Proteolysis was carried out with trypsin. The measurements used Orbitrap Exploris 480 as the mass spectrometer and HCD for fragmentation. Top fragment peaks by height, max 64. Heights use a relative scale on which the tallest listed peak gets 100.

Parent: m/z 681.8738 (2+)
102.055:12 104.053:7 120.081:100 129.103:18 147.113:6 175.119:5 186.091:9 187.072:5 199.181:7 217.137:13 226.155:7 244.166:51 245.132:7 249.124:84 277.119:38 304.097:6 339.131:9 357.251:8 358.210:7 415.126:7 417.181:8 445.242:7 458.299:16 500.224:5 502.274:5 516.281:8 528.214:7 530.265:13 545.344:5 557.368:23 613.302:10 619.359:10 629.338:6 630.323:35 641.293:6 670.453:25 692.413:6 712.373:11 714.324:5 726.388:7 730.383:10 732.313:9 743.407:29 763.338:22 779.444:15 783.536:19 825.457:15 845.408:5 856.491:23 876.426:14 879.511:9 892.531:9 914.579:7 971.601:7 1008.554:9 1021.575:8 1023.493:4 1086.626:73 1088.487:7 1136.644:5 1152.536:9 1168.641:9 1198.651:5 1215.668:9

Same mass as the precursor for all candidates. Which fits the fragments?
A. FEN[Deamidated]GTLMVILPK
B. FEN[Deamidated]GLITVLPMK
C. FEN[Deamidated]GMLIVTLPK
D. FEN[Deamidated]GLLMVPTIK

C
b and y ions matched to peaks: 8 for A, 6 for B, 12 for C and 8 for D.

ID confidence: near certain, 99%
Peaks accounted for: imm E (102.055) | imm M (104.053) | imm F (120.081) | y(1)-H2O (129.103) | y(1) (147.113) | internal ML-CO (217.137) | y(2)-H2O (226.155) | y(2) (244.166) | internal ML (245.132) | a(2) (249.124) | b(2) (277.119) | internal N[Deamidated]GM (304.097) | y(3) (357.251) | internal N[Deamidated]GML (417.181) | y(4) (458.299) | y(5) (557.368) | y(6) (670.453) | y(7) (783.536) | y(8) (914.579) | y(9) (971.601) | y(10) (1086.626) | y(11)-NH3 (1198.651) | y(11) (1215.668)